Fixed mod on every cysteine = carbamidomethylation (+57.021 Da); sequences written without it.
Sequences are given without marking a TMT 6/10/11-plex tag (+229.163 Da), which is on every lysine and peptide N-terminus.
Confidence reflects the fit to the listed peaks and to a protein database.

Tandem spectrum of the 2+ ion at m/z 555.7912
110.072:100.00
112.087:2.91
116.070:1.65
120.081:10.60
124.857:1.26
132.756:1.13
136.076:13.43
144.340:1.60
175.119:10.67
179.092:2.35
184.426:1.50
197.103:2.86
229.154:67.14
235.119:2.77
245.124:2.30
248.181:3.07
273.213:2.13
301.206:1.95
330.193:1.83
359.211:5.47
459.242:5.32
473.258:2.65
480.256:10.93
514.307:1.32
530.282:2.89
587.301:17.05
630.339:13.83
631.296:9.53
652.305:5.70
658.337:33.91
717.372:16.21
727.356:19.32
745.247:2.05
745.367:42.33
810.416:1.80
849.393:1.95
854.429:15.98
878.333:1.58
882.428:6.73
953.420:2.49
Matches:
- ENGGASHPL	confident
Modified residues: only the fixed ones
Theoretical neutral mass: 1109.5668 Da
Error: +0.9 ppm
Share of listed intensity explained: 77%
Backbone bonds with an ion: 7 of 8
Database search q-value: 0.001
Source protein: Ephrin type-B receptor 4 (EPHB4, P54760)
Residues: 890-898
Precursor neutral mass: 1109.568 Da
Specificity: one end was not made by the enzyme
Order not shown by the fragments: P8-L9
Fragment matches: 110.072 = imm(H), 229.154 = y(2)+, 235.119 = internal-HP, 359.211 = b(1)+, 473.258 = b(2)+, 530.282 = b(3)+, 587.301 = b(4)+, 630.339 = a(5)+, 658.337 = b(5)+, 717.372 = a(6)+, 727.356 = b(6)-H2O+, 745.367 = b(6)+, 854.429 = a(7)+, 882.428 = b(7)+

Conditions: Source species: Homo sapiens. Sample conditions: material: lysate mix of HEK293, K-562, HepG2 cells and placenta; method: kinobeads pull-down, TMT labelled. The digest was prepared with trypsin.